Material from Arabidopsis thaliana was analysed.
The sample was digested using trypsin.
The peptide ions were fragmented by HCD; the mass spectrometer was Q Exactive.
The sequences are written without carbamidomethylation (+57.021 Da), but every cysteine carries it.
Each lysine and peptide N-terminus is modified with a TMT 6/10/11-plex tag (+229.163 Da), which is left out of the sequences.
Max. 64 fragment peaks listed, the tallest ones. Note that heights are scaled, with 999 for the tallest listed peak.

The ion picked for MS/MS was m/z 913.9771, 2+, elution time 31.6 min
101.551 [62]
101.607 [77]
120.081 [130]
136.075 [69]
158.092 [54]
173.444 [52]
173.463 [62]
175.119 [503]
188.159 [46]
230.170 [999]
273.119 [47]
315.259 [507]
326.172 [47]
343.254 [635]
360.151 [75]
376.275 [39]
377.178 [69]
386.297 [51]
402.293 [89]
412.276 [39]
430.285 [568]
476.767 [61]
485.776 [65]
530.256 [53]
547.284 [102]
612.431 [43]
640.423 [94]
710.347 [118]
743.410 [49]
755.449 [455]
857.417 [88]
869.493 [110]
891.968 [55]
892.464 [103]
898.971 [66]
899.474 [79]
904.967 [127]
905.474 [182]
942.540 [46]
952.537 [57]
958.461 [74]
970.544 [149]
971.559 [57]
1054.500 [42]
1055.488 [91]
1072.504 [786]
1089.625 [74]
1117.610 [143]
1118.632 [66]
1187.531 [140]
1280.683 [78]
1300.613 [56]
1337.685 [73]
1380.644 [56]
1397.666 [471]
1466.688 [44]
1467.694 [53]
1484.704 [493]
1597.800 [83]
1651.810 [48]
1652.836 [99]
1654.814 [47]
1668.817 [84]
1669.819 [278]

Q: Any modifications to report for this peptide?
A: The answer is no.

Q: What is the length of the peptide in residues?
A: It contains 14 residues.

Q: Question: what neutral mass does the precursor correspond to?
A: 1825.940 Da, from (m/z − 1.00728) × 2.

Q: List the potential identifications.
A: ISPLDNTFYGLSDR 99%

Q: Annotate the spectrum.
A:
* 120.081 = immonium F
* 136.075 = immonium Y
* 158.092 = y1-NH3
* 175.119 = y1
* 230.170 = intact tag
* 273.119 = y2-NH3
* 315.259 = a1
* 326.172 = internal PLD
* 343.254 = b1
* 360.151 = y3-NH3
* 377.178 = y3
* 402.293 = a2
* 412.276 = b2-H2O
* 430.285 = b2
* 530.256 = y5-NH3
* 547.284 = y5
* 612.431 = a4
* 640.423 = b4
* 710.347 = y6
* 755.449 = b5
* 857.417 = y7
* 869.493 = b6
* 904.967 = parent-H2O 2+
* 905.474 = parent-NH3 2+
* 942.540 = a7
* 952.537 = b7-H2O
* 958.461 = y8
* 970.544 = b7
* 1054.500 = y9-H2O
* 1055.488 = y9-NH3
* 1072.504 = y9
* 1117.610 = b8
* 1187.531 = y10
* 1280.683 = b9
* 1300.613 = y11
* 1337.685 = b10
* 1380.644 = y12-NH3
* 1397.666 = y12
* 1466.688 = y13-H2O
* 1467.694 = y13-H2O M+1
* 1484.704 = y13
* 1652.836 = b13

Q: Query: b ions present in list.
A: b1, b2, b4, b5, b6, b7, b8, b9, b10 and b13.

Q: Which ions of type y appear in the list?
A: y1, y3, y5, y6, y7, y8, y9, y10, y11, y12 and y13.

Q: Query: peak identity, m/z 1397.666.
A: Identity of m/z 1397.666: y12 - the last 12 residues (PLDNTFYGLSDR), charge 1+.